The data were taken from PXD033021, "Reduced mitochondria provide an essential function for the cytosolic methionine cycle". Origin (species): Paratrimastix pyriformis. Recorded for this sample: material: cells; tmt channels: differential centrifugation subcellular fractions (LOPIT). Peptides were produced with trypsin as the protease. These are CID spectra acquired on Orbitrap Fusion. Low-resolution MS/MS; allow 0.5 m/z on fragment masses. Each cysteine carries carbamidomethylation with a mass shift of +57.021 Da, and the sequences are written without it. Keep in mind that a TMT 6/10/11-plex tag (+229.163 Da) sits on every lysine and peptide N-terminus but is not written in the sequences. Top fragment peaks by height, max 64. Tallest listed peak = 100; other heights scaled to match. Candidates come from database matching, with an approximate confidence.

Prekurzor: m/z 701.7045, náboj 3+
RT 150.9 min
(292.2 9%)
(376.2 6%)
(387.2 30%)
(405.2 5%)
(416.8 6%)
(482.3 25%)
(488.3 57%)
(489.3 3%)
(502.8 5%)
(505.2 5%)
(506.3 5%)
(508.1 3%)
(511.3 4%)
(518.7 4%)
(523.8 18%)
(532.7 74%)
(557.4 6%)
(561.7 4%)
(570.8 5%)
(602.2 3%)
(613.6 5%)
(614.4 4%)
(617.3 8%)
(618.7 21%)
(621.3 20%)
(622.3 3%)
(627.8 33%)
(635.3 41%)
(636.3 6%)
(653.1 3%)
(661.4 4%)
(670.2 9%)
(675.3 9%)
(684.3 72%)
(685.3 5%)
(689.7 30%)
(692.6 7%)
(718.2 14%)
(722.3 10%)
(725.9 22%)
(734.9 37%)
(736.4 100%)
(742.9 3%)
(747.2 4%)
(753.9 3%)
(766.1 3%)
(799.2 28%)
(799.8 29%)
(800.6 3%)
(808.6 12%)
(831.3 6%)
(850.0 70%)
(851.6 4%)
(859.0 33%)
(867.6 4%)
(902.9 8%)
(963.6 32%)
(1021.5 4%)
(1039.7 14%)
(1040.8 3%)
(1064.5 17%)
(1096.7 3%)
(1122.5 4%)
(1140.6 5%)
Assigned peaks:
387.2  y3
482.3  b6^2
488.3  y4
489.3  y4+i
508.1  b2
523.8  b7-18^2
532.7  b7^2
570.8  y9^2
617.3  y5-18
621.3  b3
622.3  b3+i
627.8  b8^2 or y10^2
635.3  y5
636.3  y5+i
675.3  b9-18^2
684.3  b9^2
722.3  b4
725.9  b10-18^2
734.9  b10^2
736.4  y6
808.6  b11^2
850.0  b12-18^2
859.0  b12^2
963.6  b6
1021.5  y8-18
1064.5  b7
1122.5  y9-18
1140.6  y9
Match: DYITQLTW[Trp->Kynurenin]ITFTPDR 0.90
PTMs: oxidation to kynurenine on W8 | Chemical formula: C94[13C]4H148N21[15N]O29 | Calculated mass: 2102.0887 Da | Backbone bonds with an ion: 9 of 14 | Protein match: Ubiquitinconjugating enzyme subfamily protein (PAPYR_6789, A0ABQ8UK41) | Organism: Paratrimastix pyriformis | Neutral mass: 2102.092 Da